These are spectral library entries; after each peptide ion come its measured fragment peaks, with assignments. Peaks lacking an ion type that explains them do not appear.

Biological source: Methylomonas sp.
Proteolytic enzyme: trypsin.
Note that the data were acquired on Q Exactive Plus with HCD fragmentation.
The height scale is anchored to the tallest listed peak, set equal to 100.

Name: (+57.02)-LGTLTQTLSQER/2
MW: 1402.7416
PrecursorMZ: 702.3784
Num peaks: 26
101.071 19 imm. Q
143.118 100 a1
158.092 6 y1-NH3
159.077 7 GT internal
175.119 26 y1
187.144 7 TL-CO internal
197.128 5 TL-H2O internal
200.139 11 a2
212.103 13 TQ-H2O internal
215.139 8 TL internal
216.098 6 SQ internal
228.134 32 b2
230.114 6 TQ internal
311.171 22 b3-H2O
329.180 16 b3
424.254 6 b4-H2O
519.253 17 y4
632.339 13 y5
733.383 24 y6
844.417 8 y7-NH3
861.444 28 y7
962.489 51 y8
1075.578 19 y9
1176.621 15 y10
1215.635 9 y11-H2O
1233.644 26 y11
Conf.: strong, 85%

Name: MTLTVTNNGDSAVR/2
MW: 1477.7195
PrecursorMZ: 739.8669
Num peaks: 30
104.053 13 imm. M
158.092 6 y1-NH3
173.129 13 TV-CO internal
175.119 31 y1
183.112 8 TV-H2O internal
187.144 12 TL-CO internal
197.128 11 TL-H2O internal
201.124 13 TV internal
205.100 22 a2
215.085 43 b2-H2O
215.139 17 TL internal
233.095 33 b2
298.176 19 TLT-H2O internal
316.187 6 TLT internal
328.168 26 b3-H2O
346.179 6 b3
429.217 23 b4-H2O
432.256 40 y4
447.227 6 b4
604.306 14 y6
718.345 20 y7
815.363 7 y8-NH3
832.390 33 y8
915.426 6 b9-NH3
916.420 12 y9-NH3
933.440 100 y9
1015.472 6 y10-NH3
1032.507 41 y10
1133.556 46 y11
1246.640 13 y12
Conf.: very strong, 99%

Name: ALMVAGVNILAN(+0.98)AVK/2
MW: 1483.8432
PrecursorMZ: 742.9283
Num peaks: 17
104.053 37 imm. M
129.102 100 y1-H2O
130.087 15 y1-NH3
147.113 24 y1
157.134 36 a2
185.129 60 b2
228.134 21 VAG internal
302.153 8 MVA internal
316.169 37 b3
317.219 9 y3
432.247 10 y4
503.283 15 y5
616.367 16 y6
843.496 15 y8
999.587 23 y10
1070.624 32 y11
1169.691 10 y12
Conf.: very strong, 99%

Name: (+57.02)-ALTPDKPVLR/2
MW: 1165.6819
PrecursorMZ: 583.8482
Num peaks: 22
101.071 44 a1
112.087 5 imm. R-NH3
158.092 9 y1-NH3
169.134 10 PV-CO internal
175.119 41 y1
197.129 11 PV internal
213.086 6 PD internal
214.155 100 a2
215.139 8 LT internal
242.150 40 b2
288.203 16 y2
341.181 9 PDK internal
343.198 10 b3
412.753 18 y7^2
463.281 10 y8^2
484.325 25 y4
574.844 8 precursor-H2O^2
612.419 68 y5
727.449 10 y6
824.499 56 y7
925.550 30 y8
1038.631 5 y9
Conf.: strong, 85%